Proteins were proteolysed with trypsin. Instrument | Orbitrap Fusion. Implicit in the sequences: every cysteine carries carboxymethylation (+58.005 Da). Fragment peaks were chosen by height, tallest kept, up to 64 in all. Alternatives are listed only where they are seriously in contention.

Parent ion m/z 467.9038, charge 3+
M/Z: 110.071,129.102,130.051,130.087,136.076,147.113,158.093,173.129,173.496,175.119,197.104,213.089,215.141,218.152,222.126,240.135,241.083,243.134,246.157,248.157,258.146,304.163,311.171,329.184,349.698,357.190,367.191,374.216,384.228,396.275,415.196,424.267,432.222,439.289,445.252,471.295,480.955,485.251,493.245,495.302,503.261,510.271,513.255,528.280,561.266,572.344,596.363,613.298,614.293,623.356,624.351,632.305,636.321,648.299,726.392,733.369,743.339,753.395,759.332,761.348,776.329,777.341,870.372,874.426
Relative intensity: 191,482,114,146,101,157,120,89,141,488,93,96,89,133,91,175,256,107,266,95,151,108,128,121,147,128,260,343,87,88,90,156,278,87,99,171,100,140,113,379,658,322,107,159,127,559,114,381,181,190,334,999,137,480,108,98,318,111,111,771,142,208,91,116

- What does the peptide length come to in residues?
  12 amino acid residues.

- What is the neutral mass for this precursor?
  Computed: 1400.690 Da. Method: (m/z − 1.00728) × 3.

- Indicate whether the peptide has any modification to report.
  No modifications to list.

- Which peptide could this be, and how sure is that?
  - EKQAALEEEQAR, high, 98%

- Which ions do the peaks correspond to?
  y1-NH3 (158.09), y1 (175.12), internal LE-CO (215.14), b2-H2O (240.14), internal LE (243.13), y2 (246.16), b2 (258.15), y3-NH3 (357.19), y3 (374.22), internal QAAL (384.23), y4-H2O (485.25), y4 (503.26), b5-H2O (510.27), b5 (528.28), b11 2+ (614.29), b6-H2O (623.36), y5 (632.31), y6-H2O (743.34), y6 (761.35), y7 (874.43)

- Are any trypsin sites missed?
  1; cleavage was missed after K2.

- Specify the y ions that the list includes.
  y1, y2, y3, y4, y5, y6 and y7.

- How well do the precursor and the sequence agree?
  A theoretical m/z of 467.9038 puts the error at 0.0 ppm.